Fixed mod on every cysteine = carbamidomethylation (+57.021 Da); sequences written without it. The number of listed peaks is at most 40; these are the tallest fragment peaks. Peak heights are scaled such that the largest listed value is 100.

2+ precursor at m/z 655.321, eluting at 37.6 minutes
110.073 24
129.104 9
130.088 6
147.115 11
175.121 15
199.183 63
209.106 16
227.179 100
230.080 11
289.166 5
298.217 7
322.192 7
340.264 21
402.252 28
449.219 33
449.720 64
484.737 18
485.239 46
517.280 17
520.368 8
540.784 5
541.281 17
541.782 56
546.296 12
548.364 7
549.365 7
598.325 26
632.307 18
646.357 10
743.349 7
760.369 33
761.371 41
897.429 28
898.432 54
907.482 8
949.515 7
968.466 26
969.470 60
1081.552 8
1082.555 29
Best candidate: NDMSEKLDMVK (90%)
Formula: C53H92N14O20S2; Calculated monoisotopic mass: 1308.6054 Da; Share of listed intensity explained: 4%; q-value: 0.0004; Measured neutral mass: 1308.627 Da
Explained peaks: 130.088 (y1-NH3), 147.115 (y1), 230.080 (b2), 540.784 (y9 2+), 949.515 (y8)

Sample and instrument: Protein cleavage by trypsin. Instrument: Q Exactive HF-X, HCD.